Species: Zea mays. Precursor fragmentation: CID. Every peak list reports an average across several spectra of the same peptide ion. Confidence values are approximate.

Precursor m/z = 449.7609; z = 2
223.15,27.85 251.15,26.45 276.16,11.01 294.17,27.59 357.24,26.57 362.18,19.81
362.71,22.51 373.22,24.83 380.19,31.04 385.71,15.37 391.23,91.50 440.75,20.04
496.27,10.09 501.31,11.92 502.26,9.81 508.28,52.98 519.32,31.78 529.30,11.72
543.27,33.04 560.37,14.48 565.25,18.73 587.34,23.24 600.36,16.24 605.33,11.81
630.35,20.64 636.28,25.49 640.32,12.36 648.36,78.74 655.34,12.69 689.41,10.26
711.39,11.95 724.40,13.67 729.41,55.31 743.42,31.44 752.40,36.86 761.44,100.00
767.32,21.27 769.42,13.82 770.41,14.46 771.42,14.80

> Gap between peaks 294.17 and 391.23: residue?
The gap equals 97.06 and corresponds to proline (P), which has a residue mass of 97.05.

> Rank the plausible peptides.
1. HIEKPFK | 99%

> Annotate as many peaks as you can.
a2	223.15
b2	251.15
y2-18	276.16
y2	294.17
b3-18	362.18
y3-18	373.22
b3	380.19
y3	391.23
precursor-18^2	440.75
y4-18	501.31
int EKPF	502.26
b4	508.28
y4	519.32
b5	605.33
y5-18	630.35
y5	648.36
a6	724.40
b6	752.40
y6	761.44

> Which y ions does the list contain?
y2, y3, y4, y5 and y6.

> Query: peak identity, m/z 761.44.
m/z 761.44 is assigned as y6, that is, the last 6 residues (IEKPFK), charge 1+.

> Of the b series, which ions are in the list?
b2, b3, b4, b5 and b6.

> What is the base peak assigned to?
For m/z 761.44, the assignment is y6: the last 6 residues (IEKPFK), charge 1+.